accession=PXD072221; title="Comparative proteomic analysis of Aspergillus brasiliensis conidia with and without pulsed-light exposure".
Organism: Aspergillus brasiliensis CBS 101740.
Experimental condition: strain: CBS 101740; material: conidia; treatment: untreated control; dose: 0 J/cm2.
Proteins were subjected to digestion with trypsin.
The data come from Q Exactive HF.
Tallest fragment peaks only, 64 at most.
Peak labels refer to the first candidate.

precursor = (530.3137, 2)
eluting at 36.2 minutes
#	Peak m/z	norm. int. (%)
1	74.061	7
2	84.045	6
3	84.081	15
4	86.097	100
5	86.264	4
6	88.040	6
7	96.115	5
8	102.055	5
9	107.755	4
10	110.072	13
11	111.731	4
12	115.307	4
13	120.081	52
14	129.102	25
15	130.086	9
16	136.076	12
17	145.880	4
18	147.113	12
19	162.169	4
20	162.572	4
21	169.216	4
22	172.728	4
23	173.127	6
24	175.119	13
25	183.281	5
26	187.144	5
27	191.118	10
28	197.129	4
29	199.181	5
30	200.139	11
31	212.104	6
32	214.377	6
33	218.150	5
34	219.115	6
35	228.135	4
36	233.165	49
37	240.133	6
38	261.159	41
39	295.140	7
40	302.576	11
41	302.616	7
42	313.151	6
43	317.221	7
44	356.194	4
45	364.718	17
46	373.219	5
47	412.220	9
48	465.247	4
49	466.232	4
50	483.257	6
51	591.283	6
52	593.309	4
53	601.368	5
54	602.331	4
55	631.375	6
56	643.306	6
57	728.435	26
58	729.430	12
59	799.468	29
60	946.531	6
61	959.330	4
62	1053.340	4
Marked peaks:
y1 +K: 147.113
y2 +A: 218.150
y3 +V: 317.221
y6 +NTV: 631.375
y7 +P: 728.435
y7^2: 364.718
y8 +A: 799.468
y9 +F: 946.531
b2 +IF: 261.159
y1-18: 129.102
y1-17: 130.086
y2-18: 200.139
a2: 233.165
FA-28 internal: 191.118
PN internal: 212.104
FA internal: 219.115
PNT-18 internal: 295.140
PNT internal: 313.151
PNTV internal: 412.220
imm(T): 74.061
imm(K-17): 84.081
imm(L/I): 86.097
imm(F): 120.081
Candidates, best first:
1. IFAPNTVVAK 0.99
Modifications: none; Molecular formula: C50H82N12O13; Share of listed intensity explained: 67%; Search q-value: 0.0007; Source protein: 60S ribosomal protein L20 (ASPBRDRAFT_40340, A0A1L9UTL2); Position in protein: 35-44